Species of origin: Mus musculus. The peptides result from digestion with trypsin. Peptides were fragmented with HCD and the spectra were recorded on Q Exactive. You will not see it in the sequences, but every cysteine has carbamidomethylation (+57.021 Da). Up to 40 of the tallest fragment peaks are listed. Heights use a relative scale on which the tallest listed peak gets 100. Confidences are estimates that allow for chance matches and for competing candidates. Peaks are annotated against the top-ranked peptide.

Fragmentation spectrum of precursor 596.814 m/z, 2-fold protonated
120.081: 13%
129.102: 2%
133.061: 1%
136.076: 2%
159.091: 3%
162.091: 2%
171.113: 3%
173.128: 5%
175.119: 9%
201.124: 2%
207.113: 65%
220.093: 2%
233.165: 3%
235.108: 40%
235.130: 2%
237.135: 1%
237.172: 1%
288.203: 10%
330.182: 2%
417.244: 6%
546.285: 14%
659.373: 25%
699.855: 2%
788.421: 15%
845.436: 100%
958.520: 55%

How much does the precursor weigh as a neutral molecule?
Multiplying (m/z − 1.00728) by 2 gives a neutral mass of 1191.613 Da.

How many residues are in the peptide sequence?
Length: 10 residues.

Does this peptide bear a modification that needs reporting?
No, none.

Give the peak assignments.
175.119: y1
288.203: y2
417.244: y3
546.285: y4
659.373: y5
788.421: y6
845.436: y7
958.520: y8
235.108: b2
330.182: b3-H2O
207.113: a2
171.113: int LG
120.081: immonium F

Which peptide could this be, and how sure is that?
1) SFLGEIEELR	secure, 99%

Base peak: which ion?
mz=845.436; ion=y7; description=the last 7 residues (GEIEELR), charge 1+

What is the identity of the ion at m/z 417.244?
The ion y3 gives the peak at m/z 417.244; it corresponds to the last 3 residues (ELR), charge 1+.

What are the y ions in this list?
y1, y2, y3, y4, y5, y6, y7 and y8.